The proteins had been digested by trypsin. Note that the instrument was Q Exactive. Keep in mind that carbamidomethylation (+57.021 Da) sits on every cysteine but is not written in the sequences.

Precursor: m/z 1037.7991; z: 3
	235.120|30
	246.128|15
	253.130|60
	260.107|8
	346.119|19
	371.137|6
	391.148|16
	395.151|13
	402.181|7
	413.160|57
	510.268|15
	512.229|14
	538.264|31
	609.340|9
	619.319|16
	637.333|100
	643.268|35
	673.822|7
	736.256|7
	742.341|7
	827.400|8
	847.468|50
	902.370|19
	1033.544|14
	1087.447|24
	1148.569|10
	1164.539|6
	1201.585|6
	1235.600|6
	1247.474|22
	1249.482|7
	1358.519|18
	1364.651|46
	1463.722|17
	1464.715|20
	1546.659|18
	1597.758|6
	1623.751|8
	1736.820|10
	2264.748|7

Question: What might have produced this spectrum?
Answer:
- SIAEHVPIWDSEVCIQCGQCVMVCPH, probability 99%

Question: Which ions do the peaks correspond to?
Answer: 637.333 (b6), 253.130 (y2), 413.160 (y3), 847.468 (b8), 1364.651 (b12), 643.268 (y5), 538.264 (b5), 235.120 (y2-H2O), 1087.447 (y9), 1247.474 (y10), 1464.715 (b13 isotope), 346.119 (int. QCG), 902.370 (y7), 1358.519 (y11-NH3), 1463.722 (b13), 619.319 (b6-H2O), 391.148 (int. CVM), 510.268 (a5), 1033.544 (b9), 512.229 (y4), 395.151 (y3-H2O), 1148.569 (b10), 1736.820 (b15), 609.340 (a6), 1623.751 (b14), 260.107 (int. VC), 673.822 (b12-H2O^2+), 742.341 (y6), 402.181 (int. CIQ), 1235.600 (b11)

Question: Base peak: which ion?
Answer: The m/z 637.333 peak is b6, meaning the first 6 residues (SIAEHV), charge 1+.

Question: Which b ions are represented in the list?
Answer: b5, b6, b8, b9, b10, b11, b12, b13, b14 and b15.

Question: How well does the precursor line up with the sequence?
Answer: Expected m/z 1037.7920; deviation +6.9 ppm.